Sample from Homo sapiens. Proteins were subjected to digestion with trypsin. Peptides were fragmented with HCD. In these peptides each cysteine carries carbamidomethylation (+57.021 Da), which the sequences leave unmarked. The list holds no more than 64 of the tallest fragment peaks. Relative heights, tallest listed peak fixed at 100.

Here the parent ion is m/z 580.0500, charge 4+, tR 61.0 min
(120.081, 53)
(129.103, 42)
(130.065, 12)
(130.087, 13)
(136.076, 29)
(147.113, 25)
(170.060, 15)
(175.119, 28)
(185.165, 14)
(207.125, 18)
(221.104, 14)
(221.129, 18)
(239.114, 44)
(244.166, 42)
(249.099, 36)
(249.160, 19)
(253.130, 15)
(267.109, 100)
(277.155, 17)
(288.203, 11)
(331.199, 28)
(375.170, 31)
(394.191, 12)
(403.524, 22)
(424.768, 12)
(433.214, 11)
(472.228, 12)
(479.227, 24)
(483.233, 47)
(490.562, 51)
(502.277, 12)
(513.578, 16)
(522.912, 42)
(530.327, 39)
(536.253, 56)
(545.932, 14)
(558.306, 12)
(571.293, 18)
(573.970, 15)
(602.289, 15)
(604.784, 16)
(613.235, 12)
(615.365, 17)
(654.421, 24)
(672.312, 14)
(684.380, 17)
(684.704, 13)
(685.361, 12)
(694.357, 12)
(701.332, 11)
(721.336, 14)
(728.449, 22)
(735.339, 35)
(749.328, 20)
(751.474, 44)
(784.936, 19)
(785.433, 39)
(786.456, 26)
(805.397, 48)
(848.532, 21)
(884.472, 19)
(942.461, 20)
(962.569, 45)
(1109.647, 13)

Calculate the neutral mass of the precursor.
Neutral mass: 2316.171 Da; formula: (m/z − 1.00728) × 4.

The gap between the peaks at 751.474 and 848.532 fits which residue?
The peaks are 97.058 apart, matching proline (P) with residue mass 97.053.

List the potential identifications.
HEPGGRDPPQHFGGPPPLISPK
Reliability: 99%

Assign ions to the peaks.
mz,ion
147.113,y1
244.166,y2
331.199,y3
654.421,y6
751.474,y7
848.532,y8
424.768,y8++
962.569,y10
1109.647,y11
784.936,y15++
267.109,b2
749.328,b7
375.170,b7++
472.228,b9++
536.253,b10++
604.784,b11++
403.524,b11+++
735.339,b14++
490.562,b14+++
522.912,b15+++
129.103,y1-H2O
130.087,y1-NH3
249.099,b2-H2O
239.114,a2
721.336,a7
483.233,internal-PGGRD
120.081,imm F